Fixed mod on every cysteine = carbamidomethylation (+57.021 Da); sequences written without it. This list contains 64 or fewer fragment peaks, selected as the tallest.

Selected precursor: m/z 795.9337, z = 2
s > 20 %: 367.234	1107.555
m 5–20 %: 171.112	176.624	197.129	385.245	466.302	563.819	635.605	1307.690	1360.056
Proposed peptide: AVITVPVFFNQAER
Estimated confidence: 90%
Mods: none; Chemical formula: C74H115N19O20; Share of listed intensity explained: 86%; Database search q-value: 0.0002; Taxon: Homo sapiens; Measured neutral mass: 1589.853 Da; Specificity: one end was not made by the enzyme; Residues whose order the peaks leave open: A1-V2, P6-R14
Peaks accounted for:
- 1107.56: y9
- 1307.69: y11
- 171.11: b2
- 385.25: b4
- 367.23: b4-H2O
- 466.30: b5-H2O
- 197.13: VP internal

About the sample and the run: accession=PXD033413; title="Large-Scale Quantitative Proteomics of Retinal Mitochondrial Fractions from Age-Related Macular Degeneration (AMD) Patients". Source organism: Homo sapiens. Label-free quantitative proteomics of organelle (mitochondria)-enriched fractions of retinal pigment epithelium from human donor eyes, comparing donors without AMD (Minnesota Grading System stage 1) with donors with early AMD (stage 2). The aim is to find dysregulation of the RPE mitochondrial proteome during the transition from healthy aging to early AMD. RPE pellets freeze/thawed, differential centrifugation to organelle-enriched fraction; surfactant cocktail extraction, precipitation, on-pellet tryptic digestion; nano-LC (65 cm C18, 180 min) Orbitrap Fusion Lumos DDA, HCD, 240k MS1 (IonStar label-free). Sample details: material: retinal pigment epithelium, organelle-enriched fraction; clinical group: no AMD (Minnesota Grading System stage 1). The protease here was trypsin. Acquisition instrument: Orbitrap Fusion Lumos.